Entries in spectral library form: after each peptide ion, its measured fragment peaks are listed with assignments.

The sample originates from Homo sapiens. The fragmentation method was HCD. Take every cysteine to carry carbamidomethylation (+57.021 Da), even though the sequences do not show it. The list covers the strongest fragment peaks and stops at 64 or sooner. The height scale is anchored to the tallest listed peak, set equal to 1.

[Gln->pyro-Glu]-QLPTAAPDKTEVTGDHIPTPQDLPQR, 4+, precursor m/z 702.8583
-----
110.071:0.60 <imm H>
115.086:0.12
120.081:0.13
129.102:0.23
171.112:0.38 <PT-CO internal>
175.118:0.26 <y1>
181.096:0.27 <PT-H2O internal>
197.128:0.17 <a2>
199.107:0.28 <PT internal>
200.617:0.09 <y3++>
215.138:0.18
226.118:0.24 <PQ internal>
243.132:0.36
252.133:0.16 <PTA-H2O internal>
270.144:0.12 <PTA internal>
310.114:0.09 <GDH internal>
341.143:0.21 <PQD internal>
341.180:0.33 <PDK internal>
356.217:0.18
383.205:0.12 <y3-NH3>
400.228:0.66 <y3>
405.212:0.38 <b4-H2O>
411.161:0.09 <TGDH internal>
423.219:0.11 <b4>
427.228:0.51 <y7++>
476.248:0.43 <b5-H2O>
494.260:0.20 <b5>
513.313:0.60 <y4>
524.243:0.11
526.280:0.09 <y9++>
526.758:0.10
540.750:0.17
565.295:0.10 <b6>
571.270:0.09 <PDKTE internal>
576.267:0.14
597.790:0.09
623.308:0.11
628.340:0.42 <y5>
642.320:0.09
651.347:0.09 <y11++>
651.828:0.13
655.358:0.10
696.839:0.13
705.313:0.19
710.836:0.15
711.337:0.21
756.399:0.18 <y6>
808.893:0.09
822.891:0.15 <b16++>
823.393:0.18 <b16++ isotope>
834.352:0.20
853.450:0.38 <y7>
866.427:0.09
873.457:0.09
879.436:0.13 <b17++>
947.435:0.21
969.493:0.13
978.492:0.12 <b19++>
1007.519:0.09 <y18-H2O++>
1033.536:0.17 <y9-H2O>
1034.530:0.18 <y9-NH3>
1051.548:1.00 <y9>
1060.521:0.10
1135.565:0.10 <b11>
-----
Reliability: 0.99

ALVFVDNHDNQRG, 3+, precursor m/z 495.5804
-----
102.055:0.04
110.072:0.12 <imm H>
115.087:0.04
120.081:0.60 <imm F>
129.102:0.12
130.087:0.08
136.076:0.16
147.113:0.08
157.134:1.00 <a2>
159.092:0.04
169.097:0.04
175.119:0.09
185.129:0.56 <b2>
185.165:0.09
197.129:0.04
210.329:0.06
210.342:0.05
219.150:0.62 <VF-CO internal>
234.145:0.05
247.144:0.35 <VF internal>
284.198:0.07 <b3>
356.143:0.06
362.172:0.05 <FVD internal>
363.668:0.20 <y6++>
394.658:0.05
403.663:0.12
405.693:0.07
411.188:0.06
412.177:0.10 <y7-NH3++>
414.191:0.14
417.739:0.07
420.191:0.16
420.690:0.32 <y7++>
427.706:0.04
428.696:0.04
429.196:0.43
442.205:0.13
451.206:0.05
460.288:0.04
460.684:0.06
469.690:0.16 <y8-NH3++>
472.251:0.04
474.243:0.35 <y4>
478.203:0.35 <y8++>
483.688:0.04
519.224:0.12 <y9-NH3++>
527.737:0.41 <y9++>
529.309:0.05
533.222:0.04
589.270:0.41 <y5>
592.266:0.04 <y10-H2O++>
592.758:0.18 <y10-NH3++>
601.271:0.55 <y10++>
642.294:0.07 <y11-NH3++>
650.805:0.18 <y11++>
726.329:0.28 <y6>
764.413:0.04
806.314:0.05
823.342:0.06 <y7-NH3>
840.372:0.30 <y7>
938.375:0.11 <y8-NH3>
955.398:0.58 <y8>
1037.440:0.05 <y9-NH3>
1054.466:0.19 <y9>
-----
Reliability: 0.99

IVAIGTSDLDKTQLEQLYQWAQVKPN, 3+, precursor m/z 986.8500
-----
203.102:0.36
211.144:0.07
213.088:0.08 <y2-NH3>
213.160:0.56 <b2>
226.119:0.07
226.155:0.06 <KP internal>
230.113:1.00 <y2>
279.135:0.40
284.196:0.58 <b3>
288.203:0.07
299.172:0.08 <AQV internal>
358.209:0.64 <y3>
369.287:0.07
371.192:0.07 <QLE internal>
373.207:0.08
386.183:0.18 <QWA internal>
421.283:0.07
457.274:0.08 <y4>
653.326:0.20
656.378:0.26 <y6>
699.403:0.22
732.337:0.07
776.375:0.06
800.387:0.28
842.455:0.26 <y7>
843.448:0.09
847.873:0.15
855.496:0.15
889.442:0.08
897.414:0.15
917.437:0.06
933.976:0.17
953.492:0.09 <y8-NH3>
954.566:0.07
970.498:0.19 <y8>
1055.612:0.20
1087.569:0.07
1102.602:0.17
1133.563:0.27 <y9>
1168.727:0.35
1202.607:0.08 <y20++>
1221.594:0.07
1242.649:0.07 <b22-H2O++>
1243.664:0.15
1246.651:0.13 <y10>
1252.608:0.06
1262.587:0.13
1267.690:0.21
1274.658:0.21
1281.641:0.13 <y22++>
1300.657:0.08
1316.625:0.08
1343.709:0.07
1357.693:0.08 <y11-NH3>
1361.619:0.07
1373.763:0.18
1374.689:0.15
1425.857:0.13
1429.719:0.08
1474.624:0.21
1475.648:0.08
1584.848:0.06 <b15>
1651.934:0.07
1694.918:0.23
-----
Reliability: 0.99